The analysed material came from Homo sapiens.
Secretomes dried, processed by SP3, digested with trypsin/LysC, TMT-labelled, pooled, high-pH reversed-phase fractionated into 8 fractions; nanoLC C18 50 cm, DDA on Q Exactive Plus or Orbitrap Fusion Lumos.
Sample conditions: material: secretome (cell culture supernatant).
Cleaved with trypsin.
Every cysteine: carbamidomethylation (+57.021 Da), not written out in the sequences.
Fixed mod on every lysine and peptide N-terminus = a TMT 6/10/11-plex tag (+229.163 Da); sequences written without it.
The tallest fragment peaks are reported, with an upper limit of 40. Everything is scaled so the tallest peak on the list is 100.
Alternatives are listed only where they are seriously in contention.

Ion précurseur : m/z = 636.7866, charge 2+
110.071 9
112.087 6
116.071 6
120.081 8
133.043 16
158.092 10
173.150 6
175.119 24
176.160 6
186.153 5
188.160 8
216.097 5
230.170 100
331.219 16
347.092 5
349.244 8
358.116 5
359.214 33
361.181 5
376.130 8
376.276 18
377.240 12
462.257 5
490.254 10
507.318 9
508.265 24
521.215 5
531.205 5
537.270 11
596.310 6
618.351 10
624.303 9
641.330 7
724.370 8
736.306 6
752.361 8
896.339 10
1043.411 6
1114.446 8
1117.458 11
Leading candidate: FCSQCGER
Probability correct: 0.99
Chemical formula: C48[13C]4H82N15[15N]O17S2; Bond coverage: 6 of 7; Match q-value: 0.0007; Precursor neutral mass: 1271.559 Da; Order not fixed by the main ion series: G6-E7
Explained peaks: 112.087 [imm. R-NH3] | 120.081 [imm. F] | 133.043 [imm. C(cam)] | 158.092 [y1-NH3] | 175.119 [y1] | 230.170 [cleaved tag] | 349.244 [a1] | 358.116 [int CSQ-H2O] | 361.181 [y3] | 376.130 [int CSQ] | 377.240 [b1] | 521.215 [y4] | 537.270 [b2] | 596.310 [a3] | 624.303 [b3] | 724.370 [a4] | 736.306 [y6] | 752.361 [b4] | 896.339 [y7]